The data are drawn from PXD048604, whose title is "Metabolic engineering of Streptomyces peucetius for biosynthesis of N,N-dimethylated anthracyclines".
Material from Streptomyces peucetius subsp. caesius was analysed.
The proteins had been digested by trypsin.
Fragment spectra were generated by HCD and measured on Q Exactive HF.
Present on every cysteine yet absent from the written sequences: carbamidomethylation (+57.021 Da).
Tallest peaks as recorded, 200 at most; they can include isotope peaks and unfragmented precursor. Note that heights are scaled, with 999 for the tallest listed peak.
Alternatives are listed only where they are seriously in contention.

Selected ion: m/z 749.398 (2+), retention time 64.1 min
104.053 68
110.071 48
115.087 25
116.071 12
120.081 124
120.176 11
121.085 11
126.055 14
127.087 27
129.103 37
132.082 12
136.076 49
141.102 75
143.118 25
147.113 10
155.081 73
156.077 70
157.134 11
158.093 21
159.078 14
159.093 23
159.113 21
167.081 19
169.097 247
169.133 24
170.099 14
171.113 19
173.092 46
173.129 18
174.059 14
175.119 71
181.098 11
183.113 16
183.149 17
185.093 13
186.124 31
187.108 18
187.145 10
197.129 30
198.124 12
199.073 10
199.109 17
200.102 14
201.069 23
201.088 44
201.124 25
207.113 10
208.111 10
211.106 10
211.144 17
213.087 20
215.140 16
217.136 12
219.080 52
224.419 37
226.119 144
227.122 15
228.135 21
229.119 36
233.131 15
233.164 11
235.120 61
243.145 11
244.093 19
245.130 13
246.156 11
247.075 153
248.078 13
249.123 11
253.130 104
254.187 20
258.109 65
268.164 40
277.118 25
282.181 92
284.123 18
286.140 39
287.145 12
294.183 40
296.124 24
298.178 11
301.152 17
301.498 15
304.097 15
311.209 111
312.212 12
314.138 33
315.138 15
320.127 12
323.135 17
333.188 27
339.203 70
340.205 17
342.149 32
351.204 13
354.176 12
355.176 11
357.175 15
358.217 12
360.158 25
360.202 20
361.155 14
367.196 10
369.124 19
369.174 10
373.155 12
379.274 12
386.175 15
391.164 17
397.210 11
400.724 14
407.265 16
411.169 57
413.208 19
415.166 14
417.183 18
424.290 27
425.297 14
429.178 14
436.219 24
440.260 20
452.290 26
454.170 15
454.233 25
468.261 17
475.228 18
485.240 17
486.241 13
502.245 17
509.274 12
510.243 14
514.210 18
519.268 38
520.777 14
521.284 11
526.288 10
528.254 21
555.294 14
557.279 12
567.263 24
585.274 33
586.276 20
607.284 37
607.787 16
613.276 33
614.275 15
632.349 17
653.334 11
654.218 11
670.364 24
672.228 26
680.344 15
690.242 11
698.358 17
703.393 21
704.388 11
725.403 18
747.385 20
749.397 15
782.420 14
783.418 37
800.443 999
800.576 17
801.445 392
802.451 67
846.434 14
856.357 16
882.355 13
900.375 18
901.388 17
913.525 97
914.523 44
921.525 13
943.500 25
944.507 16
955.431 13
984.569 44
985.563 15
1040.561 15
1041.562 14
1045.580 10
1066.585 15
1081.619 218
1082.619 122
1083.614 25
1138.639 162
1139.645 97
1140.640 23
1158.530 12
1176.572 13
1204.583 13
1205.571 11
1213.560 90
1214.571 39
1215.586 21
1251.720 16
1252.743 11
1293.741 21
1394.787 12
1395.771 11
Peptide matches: {"MDLGPAIPALWSAR": "99%"}
Mods: none; Chemical formula: C68H108N18O18S; Backbone bonds with an ion: 12 of 13; Neutral mass: 1496.781 Da
Interpreted peaks:
imm(M): 104.05
GP-CO internal: 127.09
PA-CO internal: 141.10
LG-CO internal: 143.12
GP internal: 155.08
y1-NH3+: 158.09
SA internal: 159.08
imm(W): 159.09
PA internal: 169.10
PA internal iso1: 170.10
LG internal: 171.11
y1+: 175.12
IP-CO internal: 183.15
DL-CO internal: 201.12
IP internal: 211.14
a2+: 219.08
GPA internal: 226.12
GPA internal iso1: 227.12
DL internal: 229.12
y2+: 246.16
b2+: 247.08
b2+ iso1: 248.08
LGP internal: 268.16
PAI internal: 282.18
DLG internal: 286.14
DLG internal iso1: 287.15
y3+: 333.19
LGPA internal: 339.20
LGPA internal iso1: 340.21
b3-H2O+: 342.15
b3+: 360.16
y7++: 400.72
b4+: 417.18
PALW internal: 468.26
y4-NH3+: 502.25
y4+: 519.27
PALWS internal: 555.29
a6+: 557.28
b6-H2O+: 567.26
b6+: 585.27
b6+ iso1: 586.28
y5+: 632.35
a7+: 670.36
b7-H2O+: 680.34
b7+: 698.36
y6+: 703.39
p++: 749.40
y7-NH3+: 783.42
y7+: 800.44
y7+ iso1: 801.45
y7+ iso2: 802.45
y8+: 913.53
y8+ iso1: 914.52
y9+: 984.57
y10+: 1081.62
y10+ iso1: 1082.62
y10+ iso2: 1083.61
y11+: 1138.64
y11+ iso1: 1139.65
y11+ iso2: 1140.64
y12+: 1251.72
Further peaks fit a co-eluting peptide: QMVSVATAMIPFLEHDDANR (3+), giving y3+ 360.20, y4+ 475.23, y7+ 856.36, y10+ 1213.56